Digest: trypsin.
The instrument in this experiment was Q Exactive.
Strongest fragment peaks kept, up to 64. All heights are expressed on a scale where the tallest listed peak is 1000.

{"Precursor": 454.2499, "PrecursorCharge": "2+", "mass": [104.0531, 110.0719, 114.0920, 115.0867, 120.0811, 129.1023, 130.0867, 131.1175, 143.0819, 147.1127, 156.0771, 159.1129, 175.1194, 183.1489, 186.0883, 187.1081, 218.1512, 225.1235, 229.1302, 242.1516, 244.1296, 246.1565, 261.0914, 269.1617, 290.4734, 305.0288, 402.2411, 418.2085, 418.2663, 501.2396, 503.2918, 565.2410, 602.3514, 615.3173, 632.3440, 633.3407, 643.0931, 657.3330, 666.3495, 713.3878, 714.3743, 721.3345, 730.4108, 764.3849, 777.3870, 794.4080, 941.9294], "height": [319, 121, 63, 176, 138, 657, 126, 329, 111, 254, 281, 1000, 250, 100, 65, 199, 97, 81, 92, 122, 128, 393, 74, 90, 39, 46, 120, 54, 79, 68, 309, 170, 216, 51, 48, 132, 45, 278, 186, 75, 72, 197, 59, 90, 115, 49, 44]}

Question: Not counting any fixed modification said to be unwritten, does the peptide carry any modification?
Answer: Yes. Reportable: oxidation on M4.

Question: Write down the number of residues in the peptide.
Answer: Its length is 8 residues.

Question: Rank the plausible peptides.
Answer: IQTM[Oxidation]SLAK - 99%

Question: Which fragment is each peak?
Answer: imm M = 104.0531; y1-18 = 129.1023; y1-17 = 130.0867; y1 = 147.1127; y2 = 218.1512; b2-17 = 225.1235; b2 = 242.1516; y4 = 418.2663; y6-64 = 602.3514; y6 = 666.3495; y7-64 = 730.4108; y7-17 = 777.3870; y7 = 794.4080

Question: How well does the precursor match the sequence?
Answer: m/z (calc) = 454.2495; error = +0.9 ppm.

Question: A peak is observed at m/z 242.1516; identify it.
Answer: m/z 242.1516: b2, the first 2 residues (IQ), charge 1+.

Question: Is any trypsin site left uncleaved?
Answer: No missed sites.

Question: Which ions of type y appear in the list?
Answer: y1, y2, y4, y6 and y7.